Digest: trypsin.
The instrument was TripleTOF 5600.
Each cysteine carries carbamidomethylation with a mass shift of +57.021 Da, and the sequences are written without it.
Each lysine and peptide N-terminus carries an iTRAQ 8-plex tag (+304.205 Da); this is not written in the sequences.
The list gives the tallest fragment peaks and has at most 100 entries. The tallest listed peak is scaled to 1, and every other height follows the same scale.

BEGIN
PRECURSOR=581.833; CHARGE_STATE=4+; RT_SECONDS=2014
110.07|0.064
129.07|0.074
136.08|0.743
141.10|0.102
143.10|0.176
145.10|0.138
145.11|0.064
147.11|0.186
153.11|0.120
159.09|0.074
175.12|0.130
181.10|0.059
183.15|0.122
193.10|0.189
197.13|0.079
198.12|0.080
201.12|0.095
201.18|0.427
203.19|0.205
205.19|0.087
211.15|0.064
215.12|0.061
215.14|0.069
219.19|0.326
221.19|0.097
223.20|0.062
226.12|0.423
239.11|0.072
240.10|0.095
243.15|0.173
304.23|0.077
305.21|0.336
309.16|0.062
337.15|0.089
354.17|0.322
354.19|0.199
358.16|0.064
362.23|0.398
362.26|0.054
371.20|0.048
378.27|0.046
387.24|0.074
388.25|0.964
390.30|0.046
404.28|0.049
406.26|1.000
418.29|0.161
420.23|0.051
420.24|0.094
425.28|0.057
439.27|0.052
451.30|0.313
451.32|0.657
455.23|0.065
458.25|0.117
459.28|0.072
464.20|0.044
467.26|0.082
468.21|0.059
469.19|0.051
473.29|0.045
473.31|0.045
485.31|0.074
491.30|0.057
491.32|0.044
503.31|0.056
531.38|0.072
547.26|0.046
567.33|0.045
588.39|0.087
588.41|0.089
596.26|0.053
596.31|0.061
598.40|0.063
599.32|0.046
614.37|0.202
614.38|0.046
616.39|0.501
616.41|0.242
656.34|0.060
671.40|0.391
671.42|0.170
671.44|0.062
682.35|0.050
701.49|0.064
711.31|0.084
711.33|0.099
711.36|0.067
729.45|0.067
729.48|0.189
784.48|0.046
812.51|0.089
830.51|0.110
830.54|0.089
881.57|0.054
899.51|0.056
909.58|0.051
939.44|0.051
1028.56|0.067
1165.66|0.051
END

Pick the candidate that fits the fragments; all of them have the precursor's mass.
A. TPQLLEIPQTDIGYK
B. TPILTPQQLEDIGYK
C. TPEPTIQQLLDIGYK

Choice B (TPILTPQQLEDIGYK). The matched b and y ions number 7 for A, 11 for B and 7 for C.

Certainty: 99%
Identified fragments:
m/z 136.08: immonium Y
m/z 354.17: internal PQQ
m/z 358.16: internal LED
m/z 378.27: a1
m/z 406.26: b1
m/z 425.28: internal PILT
m/z 451.32: y1
m/z 467.26: internal PQQL
m/z 485.31: b2-H2O
m/z 503.31: b2
m/z 588.41: a3
m/z 596.31: internal PQQLE
m/z 598.40: b3-H2O
m/z 614.38: y2
m/z 616.39: b3
m/z 671.40: y3
m/z 711.33: internal PQQLED
m/z 729.48: b4
m/z 784.48: y4
m/z 812.51: b5-H2O
m/z 830.54: b5
m/z 899.51: y5
m/z 909.58: b6-H2O
m/z 1028.56: y6